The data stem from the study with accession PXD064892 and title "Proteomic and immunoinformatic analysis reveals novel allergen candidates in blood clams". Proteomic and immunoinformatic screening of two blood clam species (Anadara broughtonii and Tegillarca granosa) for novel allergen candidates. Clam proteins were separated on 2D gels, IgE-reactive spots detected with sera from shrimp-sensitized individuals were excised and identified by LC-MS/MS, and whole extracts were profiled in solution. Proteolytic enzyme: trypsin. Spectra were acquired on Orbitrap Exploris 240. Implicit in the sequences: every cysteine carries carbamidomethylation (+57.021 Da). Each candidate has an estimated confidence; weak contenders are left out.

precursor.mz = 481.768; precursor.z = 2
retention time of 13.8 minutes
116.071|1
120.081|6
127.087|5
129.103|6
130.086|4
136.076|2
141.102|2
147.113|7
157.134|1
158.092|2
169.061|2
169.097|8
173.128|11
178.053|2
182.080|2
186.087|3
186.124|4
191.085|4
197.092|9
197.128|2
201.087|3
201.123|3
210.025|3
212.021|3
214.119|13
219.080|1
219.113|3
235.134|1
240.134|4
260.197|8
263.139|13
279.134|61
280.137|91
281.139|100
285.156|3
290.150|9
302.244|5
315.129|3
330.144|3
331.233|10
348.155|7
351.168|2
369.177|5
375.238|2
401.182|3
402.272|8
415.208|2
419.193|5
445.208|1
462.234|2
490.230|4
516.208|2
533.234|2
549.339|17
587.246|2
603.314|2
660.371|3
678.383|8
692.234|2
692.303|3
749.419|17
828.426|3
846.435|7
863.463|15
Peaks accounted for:
- 147.113: y1 +K
- 260.197: y2 +L
- 331.233: y3 +A
- 402.272: y4 +A
- 549.339: y5 +F
- 678.383: y6 +E
- 749.419: y7 +A
- 863.463: y8 +N
- 214.119: b2 +VN
- 285.156: b3 +A
- 129.103: y1-H2O
- 130.086: y1-NH3
- 660.371: y6-H2O
- 846.435: y8-NH3
- 197.092: b2-NH3
- 186.124: a2
- 290.150: FAA internal
- 315.129: NAE internal
- 330.144: AEF-H2O internal
- 348.155: AEF internal
- 419.193: AEFA internal
- 120.081: immonium F
Candidate: VNAEFAALK, secure, 99%
Mods: none; Formula: C44H71N11O13; Matched intensity: 31%; Observed mass: 961.521 Da; Residues whose order the peaks leave open: none